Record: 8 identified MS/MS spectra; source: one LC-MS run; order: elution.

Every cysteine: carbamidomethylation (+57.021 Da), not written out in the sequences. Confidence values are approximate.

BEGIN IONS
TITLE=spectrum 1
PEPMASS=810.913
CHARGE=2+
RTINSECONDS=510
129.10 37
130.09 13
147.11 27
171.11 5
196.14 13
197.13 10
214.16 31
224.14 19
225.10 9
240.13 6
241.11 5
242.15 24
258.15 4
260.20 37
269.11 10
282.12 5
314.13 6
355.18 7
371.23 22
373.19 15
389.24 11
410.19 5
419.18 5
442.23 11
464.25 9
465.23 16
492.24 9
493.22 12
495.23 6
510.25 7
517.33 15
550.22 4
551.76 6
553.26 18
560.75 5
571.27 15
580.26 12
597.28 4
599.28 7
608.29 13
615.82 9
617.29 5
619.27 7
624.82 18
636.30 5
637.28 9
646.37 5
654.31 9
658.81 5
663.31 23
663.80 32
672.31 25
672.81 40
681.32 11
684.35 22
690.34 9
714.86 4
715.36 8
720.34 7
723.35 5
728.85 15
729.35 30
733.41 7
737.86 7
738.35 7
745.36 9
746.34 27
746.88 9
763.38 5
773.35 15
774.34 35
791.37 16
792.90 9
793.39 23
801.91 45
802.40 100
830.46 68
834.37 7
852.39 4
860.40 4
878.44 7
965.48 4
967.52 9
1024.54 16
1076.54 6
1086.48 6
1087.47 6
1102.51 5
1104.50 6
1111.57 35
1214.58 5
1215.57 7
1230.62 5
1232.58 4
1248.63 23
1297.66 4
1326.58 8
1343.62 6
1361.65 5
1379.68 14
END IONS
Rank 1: QLMHSGHPSEKEIK
ID confidence: near certain
Alternatives: none close
Mods: none
Formula: C69H113N21O22S
Bond coverage: 13 of 13
Fragment matches:
- prec-NH3++, 802.40
- y7, 830.46
- prec-H2O++, 801.91
- b12-NH3++, 672.81
- y2, 260.20
- y1-H2O, 129.10
- b7-NH3, 774.34
- y10, 1111.57
- a2, 214.16
- b13-NH3++, 729.35
- y1, 147.11
- b12-H2O++, 672.31
- b2, 242.15
- y11, 1248.63
- y3-H2O, 371.23
- PSEKEI internal, 684.35
- b2-H2O, 224.14
- y11++, 624.82
- y9, 1024.54
- b7, 791.37
- PSEKE internal, 571.27
- b13-H2O++, 728.85
- y4, 517.33
- b7-H2O, 773.35
- b3, 373.19
- y12, 1379.68
- b11-NH3++, 608.29
- y1-NH3, 130.09
- b4-NH3, 493.22
- b5-NH3, 580.26
- PSEK internal, 442.23
- b12++, 681.32
- y3, 389.24
- MH internal, 269.11
- HS internal, 225.10
- y11-H2O++, 615.82
- y8, 967.52
- b6-NH3, 637.28
- b6, 654.31
- y13++, 746.88
- y12++, 690.34
- b4-H2O, 492.24
- b11-NH3, 1215.57
- b3-H2O, 355.18
- b4, 510.25
- y6, 733.41
- b13++, 737.86
- PSE internal, 314.13
- EK-H2O internal, 240.13
- b12-H2O, 1343.62
- b10, 1104.50
- b10-NH3, 1087.47
- b10-H2O, 1086.48
- y11-H2O, 1230.62
- b12, 1361.65
- MH-CO internal, 241.11
- b6-H2O, 636.30
- b11-H2O, 1214.58
- HSGH internal, 419.18
- HSG internal, 282.12
- y5, 646.37
- b5, 597.28
- b11, 1232.58
- EK internal, 258.15

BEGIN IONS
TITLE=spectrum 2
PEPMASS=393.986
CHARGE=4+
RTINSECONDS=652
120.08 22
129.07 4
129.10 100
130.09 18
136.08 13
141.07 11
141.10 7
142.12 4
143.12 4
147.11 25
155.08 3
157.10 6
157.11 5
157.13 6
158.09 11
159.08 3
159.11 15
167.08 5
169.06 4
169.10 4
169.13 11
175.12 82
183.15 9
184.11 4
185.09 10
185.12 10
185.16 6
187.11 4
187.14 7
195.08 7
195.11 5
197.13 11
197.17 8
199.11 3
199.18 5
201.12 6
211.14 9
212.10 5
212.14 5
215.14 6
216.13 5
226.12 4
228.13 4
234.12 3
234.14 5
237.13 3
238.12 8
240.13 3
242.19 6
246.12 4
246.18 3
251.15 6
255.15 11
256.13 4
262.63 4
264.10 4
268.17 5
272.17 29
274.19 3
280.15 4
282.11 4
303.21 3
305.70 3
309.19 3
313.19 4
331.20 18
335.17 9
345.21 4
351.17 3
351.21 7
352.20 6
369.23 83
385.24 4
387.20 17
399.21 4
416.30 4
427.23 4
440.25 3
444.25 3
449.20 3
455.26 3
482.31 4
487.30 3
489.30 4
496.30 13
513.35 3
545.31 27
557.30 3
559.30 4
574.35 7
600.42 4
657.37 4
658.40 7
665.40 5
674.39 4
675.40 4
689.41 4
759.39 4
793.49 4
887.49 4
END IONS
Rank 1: NPSKPIKAPSALPPR
ID confidence: very likely
Alternatives: none close
Mods: none
Formula: C71H121N21O19
Bond coverage: 6 of 14
Fragment matches:
- y3, 369.23
- y1, 175.12
- y2, 272.17
- y1-NH3, 158.09
- y2-NH3, 255.15
- y3++, 185.12
- APS-H2O internal, 238.12
- y3-H2O, 351.21
- b2-NH3, 195.08
- y3-NH3, 352.20
- b2, 212.10
- y1-H2O, 157.11
- APS internal, 256.13
- PSK internal, 313.19
- b3-NH3, 282.11
- y4, 482.31
- b4, 427.23
- a2, 184.11

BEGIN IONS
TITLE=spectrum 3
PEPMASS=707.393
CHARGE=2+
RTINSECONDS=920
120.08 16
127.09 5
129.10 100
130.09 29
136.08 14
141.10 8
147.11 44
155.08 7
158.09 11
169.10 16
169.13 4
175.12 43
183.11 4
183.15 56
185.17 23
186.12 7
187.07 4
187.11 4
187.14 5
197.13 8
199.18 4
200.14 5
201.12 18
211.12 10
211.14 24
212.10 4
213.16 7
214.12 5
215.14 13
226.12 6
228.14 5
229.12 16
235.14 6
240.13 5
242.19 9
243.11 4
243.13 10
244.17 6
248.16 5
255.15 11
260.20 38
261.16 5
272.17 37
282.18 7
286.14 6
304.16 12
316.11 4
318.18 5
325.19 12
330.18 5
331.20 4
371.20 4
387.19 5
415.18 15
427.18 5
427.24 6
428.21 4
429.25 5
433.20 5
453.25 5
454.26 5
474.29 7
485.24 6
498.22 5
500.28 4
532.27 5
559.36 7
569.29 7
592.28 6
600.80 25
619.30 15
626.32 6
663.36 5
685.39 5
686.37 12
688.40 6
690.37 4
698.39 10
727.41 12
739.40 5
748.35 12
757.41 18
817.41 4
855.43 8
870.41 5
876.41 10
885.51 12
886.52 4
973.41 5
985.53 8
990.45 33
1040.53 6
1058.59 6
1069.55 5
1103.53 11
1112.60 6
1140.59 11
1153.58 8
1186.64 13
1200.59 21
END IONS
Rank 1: VEGEIKAPDVDIK selected as M+1
ID confidence: very likely
Alternatives: none close
Mods: none
Formula: C62H105N15O22
Bond coverage: 9 of 12
Fragment matches:
- y1-H2O, 129.10
- y1, 147.11
- y2, 260.20
- y1-NH3, 130.09
- a2, 201.12
- y7, 757.41
- b2, 229.12
- b4, 415.18
- y6, 686.37
- y8, 885.51
- b7, 727.41
- y2-H2O, 242.19
- b11, 1153.58
- y4, 474.29
- b3, 286.14
- y7-H2O, 739.40
- PDVD internal, 427.18
- a4, 387.19
- EGE internal, 316.11

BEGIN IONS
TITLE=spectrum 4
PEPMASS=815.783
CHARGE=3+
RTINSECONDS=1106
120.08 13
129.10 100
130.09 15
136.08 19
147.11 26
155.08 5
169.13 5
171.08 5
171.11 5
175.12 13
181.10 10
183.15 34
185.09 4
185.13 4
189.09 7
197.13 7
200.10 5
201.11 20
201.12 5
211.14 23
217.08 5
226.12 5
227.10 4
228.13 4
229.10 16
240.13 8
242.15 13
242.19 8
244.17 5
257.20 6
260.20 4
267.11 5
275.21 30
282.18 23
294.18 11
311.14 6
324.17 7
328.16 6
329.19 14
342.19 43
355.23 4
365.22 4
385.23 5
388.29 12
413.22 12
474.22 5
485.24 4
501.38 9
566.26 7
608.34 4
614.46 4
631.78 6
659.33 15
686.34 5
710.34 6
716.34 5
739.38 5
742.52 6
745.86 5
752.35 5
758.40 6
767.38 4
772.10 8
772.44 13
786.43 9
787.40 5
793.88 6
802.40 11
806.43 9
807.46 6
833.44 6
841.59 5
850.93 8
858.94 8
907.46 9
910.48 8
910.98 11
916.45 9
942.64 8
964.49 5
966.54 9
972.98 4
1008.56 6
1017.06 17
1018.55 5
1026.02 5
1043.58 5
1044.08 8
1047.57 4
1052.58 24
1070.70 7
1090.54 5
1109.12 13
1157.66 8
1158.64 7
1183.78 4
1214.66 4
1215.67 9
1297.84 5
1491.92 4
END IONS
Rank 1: MPLATSTDHGHNLQTVQLLIKK
ID confidence: near certain
Alternatives: none close
Mods: none
Formula: C107H181N31O32S
Bond coverage: 17 of 21
Fragment matches:
- y1-H2O, 129.10
- b3, 342.19
- y2, 275.21
- y1, 147.11
- y19++, 1052.58
- PLA internal, 282.18
- a2, 201.11
- y18++, 1017.06
- b2, 229.10
- y1-NH3, 130.09
- y20++, 1109.12
- y21+++ isotope, 772.44
- b4, 413.22
- y3, 388.29
- y17++, 966.54
- b17++, 916.45
- y4, 501.38
- y8, 942.64
- y19-NH3++, 1044.08
- y21+++, 772.10
- y21++, 1157.66
- y9, 1070.70
- b3-H2O, 324.17
- y2-H2O, 257.20
- b15-H2O++, 793.88
- y18-NH3++, 1008.56
- b12++, 631.78
- y6, 742.52
- b14++, 752.35
- a4, 385.23
- y11, 1297.84
- y19-H2O++, 1043.58
- y7, 841.59
- y13, 1491.92
- y5, 614.46
- y10, 1183.78
- QLL internal, 355.23
- b18++, 972.98

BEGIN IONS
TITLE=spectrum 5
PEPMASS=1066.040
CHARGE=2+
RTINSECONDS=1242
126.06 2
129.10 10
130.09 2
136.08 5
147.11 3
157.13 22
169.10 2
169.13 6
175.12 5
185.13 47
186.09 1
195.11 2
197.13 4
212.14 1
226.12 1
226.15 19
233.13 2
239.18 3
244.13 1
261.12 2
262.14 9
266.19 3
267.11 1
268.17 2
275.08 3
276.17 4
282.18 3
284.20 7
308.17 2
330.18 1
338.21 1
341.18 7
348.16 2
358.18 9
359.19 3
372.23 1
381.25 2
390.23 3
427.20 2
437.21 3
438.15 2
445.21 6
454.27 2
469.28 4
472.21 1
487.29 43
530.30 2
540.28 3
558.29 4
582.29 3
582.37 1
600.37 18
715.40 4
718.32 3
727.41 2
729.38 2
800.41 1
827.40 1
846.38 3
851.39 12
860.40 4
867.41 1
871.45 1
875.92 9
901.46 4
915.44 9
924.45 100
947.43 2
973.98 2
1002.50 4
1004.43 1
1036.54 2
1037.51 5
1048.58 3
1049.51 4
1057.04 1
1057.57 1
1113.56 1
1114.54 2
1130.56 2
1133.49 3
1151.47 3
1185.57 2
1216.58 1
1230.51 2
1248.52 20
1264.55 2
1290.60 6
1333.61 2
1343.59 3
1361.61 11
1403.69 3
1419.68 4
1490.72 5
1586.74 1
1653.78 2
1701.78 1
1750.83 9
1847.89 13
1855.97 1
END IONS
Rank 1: AIVPPYSLCQTGEDLPKDK
ID confidence: near certain
Alternatives: none close
Mods: only the fixed ones
Formula: C94H151N23O31S
Bond coverage: 16 of 18
Fragment matches:
- y16++, 924.45
- b2, 185.13
- y4, 487.29
- a2, 157.13
- PK internal, 226.15
- y5, 600.37
- y16, 1847.89
- y1-H2O, 129.10
- y2, 262.14
- PPY internal, 358.18
- y16-H2O++, 915.44
- y15++, 875.92
- y15, 1750.83
- PKD internal, 341.18
- b3, 284.20
- y11, 1290.60
- PPYS internal, 445.21
- VP-CO internal, 169.13
- imm Y, 136.08
- y13, 1490.72
- PPYSL internal, 558.29
- y9, 1002.50
- VP internal, 197.13
- y4-H2O, 469.28
- y8, 901.46
- y6, 715.40
- y12, 1403.69
- b3-H2O, 266.19
- y3, 390.23
- PPYSLC internal, 718.32
- y1, 147.11
- y14, 1653.78
- PY-CO internal, 233.13
- y10, 1130.56
- y17++, 973.98
- b4, 381.25
- PP internal, 195.11
- DLPK internal, 454.27
- PYS internal, 348.16
- PY internal, 261.12
- y1-NH3, 130.09
- y14++, 827.40
- y2-H2O, 244.13
- y15-NH3++, 867.41
- prec-H2O++, 1057.04
- y3-H2O, 372.23

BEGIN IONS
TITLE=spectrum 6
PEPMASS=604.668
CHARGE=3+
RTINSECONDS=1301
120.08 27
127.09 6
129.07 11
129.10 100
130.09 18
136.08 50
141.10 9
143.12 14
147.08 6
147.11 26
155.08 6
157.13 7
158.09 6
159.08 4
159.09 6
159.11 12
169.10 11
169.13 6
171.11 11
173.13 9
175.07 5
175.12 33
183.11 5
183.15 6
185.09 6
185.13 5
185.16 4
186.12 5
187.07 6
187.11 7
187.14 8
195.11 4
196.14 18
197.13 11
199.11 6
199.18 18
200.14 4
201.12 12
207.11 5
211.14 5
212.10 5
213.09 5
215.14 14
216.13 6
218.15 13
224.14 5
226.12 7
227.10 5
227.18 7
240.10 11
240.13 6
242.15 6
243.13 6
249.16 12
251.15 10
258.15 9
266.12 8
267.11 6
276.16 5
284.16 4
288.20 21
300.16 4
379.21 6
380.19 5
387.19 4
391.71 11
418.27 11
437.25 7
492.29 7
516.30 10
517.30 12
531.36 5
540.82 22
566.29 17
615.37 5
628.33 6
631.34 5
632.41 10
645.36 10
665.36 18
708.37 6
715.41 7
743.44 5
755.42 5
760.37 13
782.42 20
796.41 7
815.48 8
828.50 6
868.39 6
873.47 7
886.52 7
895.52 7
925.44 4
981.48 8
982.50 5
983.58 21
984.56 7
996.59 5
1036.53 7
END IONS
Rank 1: SSKGELTTLIHQLQEK
ID confidence: very likely
Alternatives: none close
Mods: none
Formula: C78H134N22O27
Bond coverage: 8 of 15
Fragment matches:
- y1-H2O, 129.10
- y1, 147.11
- y6, 782.42
- y1-NH3, 130.09
- y4, 517.30
- y6++, 391.71
- y5, 645.36
- y2-H2O, 258.15
- y7, 895.52
- y5-NH3, 628.33
- a2, 147.08
- y2, 276.16
- y13++, 755.42
- b2, 175.07
- y3-NH3, 387.19

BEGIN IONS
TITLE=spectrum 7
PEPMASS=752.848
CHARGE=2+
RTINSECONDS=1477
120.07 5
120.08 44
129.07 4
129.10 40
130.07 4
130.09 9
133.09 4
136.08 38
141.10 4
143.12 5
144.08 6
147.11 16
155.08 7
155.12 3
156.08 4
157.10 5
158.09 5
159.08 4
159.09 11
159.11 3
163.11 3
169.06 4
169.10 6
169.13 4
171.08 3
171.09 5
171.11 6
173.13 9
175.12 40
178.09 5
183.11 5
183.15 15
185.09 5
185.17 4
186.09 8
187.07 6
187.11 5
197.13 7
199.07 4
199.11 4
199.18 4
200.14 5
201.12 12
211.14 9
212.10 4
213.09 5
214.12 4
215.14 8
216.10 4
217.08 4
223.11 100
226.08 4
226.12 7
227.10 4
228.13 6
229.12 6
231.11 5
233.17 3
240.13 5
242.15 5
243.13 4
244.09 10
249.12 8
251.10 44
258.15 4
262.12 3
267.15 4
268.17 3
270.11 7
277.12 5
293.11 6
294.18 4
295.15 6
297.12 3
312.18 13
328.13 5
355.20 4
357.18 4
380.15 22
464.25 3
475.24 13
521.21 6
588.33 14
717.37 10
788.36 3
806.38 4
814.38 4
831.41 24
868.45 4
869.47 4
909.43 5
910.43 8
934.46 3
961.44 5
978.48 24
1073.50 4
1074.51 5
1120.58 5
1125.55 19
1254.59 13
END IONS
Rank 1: SYEFFNELYHR
ID confidence: near certain
Alternatives: none close
Mods: none
Formula: C71H93N17O20
Bond coverage: 9 of 10
Fragment matches:
- a2, 223.11
- b2, 251.10
- imm F, 120.08
- y1, 175.12
- imm Y, 136.08
- y7, 978.48
- y6, 831.41
- b3, 380.15
- y8, 1125.55
- y4, 588.33
- y3, 475.24
- y2, 312.18
- y9, 1254.59
- NE internal, 244.09
- y5, 717.37
- EF-CO internal, 249.12
- EL-CO internal, 215.14
- YE internal, 293.11
- y2-NH3, 295.15
- EF internal, 277.12
- y1-NH3, 158.09
- EL internal, 243.13
- NE-H2O internal, 226.08
- y6-NH3, 814.38
- NE-CO internal, 216.10
- NEL internal, 357.18
- FN internal, 262.12

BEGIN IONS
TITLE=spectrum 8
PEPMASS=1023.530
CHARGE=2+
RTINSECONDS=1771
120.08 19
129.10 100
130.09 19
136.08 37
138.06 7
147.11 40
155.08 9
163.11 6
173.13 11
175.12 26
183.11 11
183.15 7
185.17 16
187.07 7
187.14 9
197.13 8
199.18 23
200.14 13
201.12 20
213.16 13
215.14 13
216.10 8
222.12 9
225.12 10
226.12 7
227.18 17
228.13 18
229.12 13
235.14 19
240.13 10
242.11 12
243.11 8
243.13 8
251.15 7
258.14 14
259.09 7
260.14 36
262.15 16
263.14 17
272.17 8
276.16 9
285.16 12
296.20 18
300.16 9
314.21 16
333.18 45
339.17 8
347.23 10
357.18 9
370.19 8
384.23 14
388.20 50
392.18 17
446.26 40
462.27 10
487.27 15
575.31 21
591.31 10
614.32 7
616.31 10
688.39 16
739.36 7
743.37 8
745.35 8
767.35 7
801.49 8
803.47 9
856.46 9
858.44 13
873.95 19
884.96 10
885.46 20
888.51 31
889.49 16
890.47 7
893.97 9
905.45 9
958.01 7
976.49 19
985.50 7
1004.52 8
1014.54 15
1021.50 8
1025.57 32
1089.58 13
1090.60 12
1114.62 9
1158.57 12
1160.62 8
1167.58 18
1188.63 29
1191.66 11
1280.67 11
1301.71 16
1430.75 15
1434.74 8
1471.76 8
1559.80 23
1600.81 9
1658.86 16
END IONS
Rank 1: MKQVEELYHSLLELGEK
ID confidence: near certain
Alternatives: none close
Mods: none
Formula: C91H148N22O29S
Bond coverage: 15 of 16
Fragment matches:
- y1-H2O, 129.10
- b3, 388.20
- y3, 333.18
- y1, 147.11
- y4, 446.26
- imm Y, 136.08
- b2, 260.14
- y9, 1025.57
- y8, 888.51
- y10, 1188.63
- LL-CO internal, 199.18
- y13, 1559.80
- y5, 575.31
- SL internal, 201.12
- y15-NH3++, 885.46
- y1-NH3, 130.09
- SLL-H2O internal, 296.20
- QV internal, 228.13
- LL internal, 227.18
- SLL internal, 314.21
- y14, 1658.86
- y6, 688.39
- y11, 1301.71
- y12, 1430.75
- prec-H2O++, 1014.54
- b4, 487.27
- y2-H2O, 258.14
- VE internal, 229.12
- EL-CO internal, 215.14
- QV-CO internal, 200.14
- b7, 858.44
- b9, 1158.57
- SL-CO internal, 173.13
- SL-H2O internal, 183.11
- y15-H2O++, 884.96
- b5, 616.31
- EL-H2O internal, 225.12
- y15++, 893.97
- ELG internal, 300.16
- b13, 1600.81
- QVE internal, 357.18
- y2, 276.16
- b3-H2O, 370.19
- b6, 745.35
- EL internal, 243.13
- QVE-H2O internal, 339.17
- b8, 1021.50
- b12, 1471.76
- y16++, 958.01
- EE internal, 259.09
- GE internal, 187.07

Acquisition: Species: Homo sapiens. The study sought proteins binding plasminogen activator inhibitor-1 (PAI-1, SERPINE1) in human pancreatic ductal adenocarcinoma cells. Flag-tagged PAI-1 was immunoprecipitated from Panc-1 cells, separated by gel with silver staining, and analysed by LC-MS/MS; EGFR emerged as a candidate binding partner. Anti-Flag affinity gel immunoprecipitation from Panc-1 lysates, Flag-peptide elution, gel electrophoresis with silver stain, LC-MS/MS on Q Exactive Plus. Recorded for this sample: strain: Panc-1; material: pancreatic ductal adenocarcinoma cells; treatment: pull-down with bait Flag-PAI-1; extract: anti-Flag immunoprecipitate. The digesting enzyme was trypsin. The instrument was Q Exactive Plus, and the fragmentation method was HCD.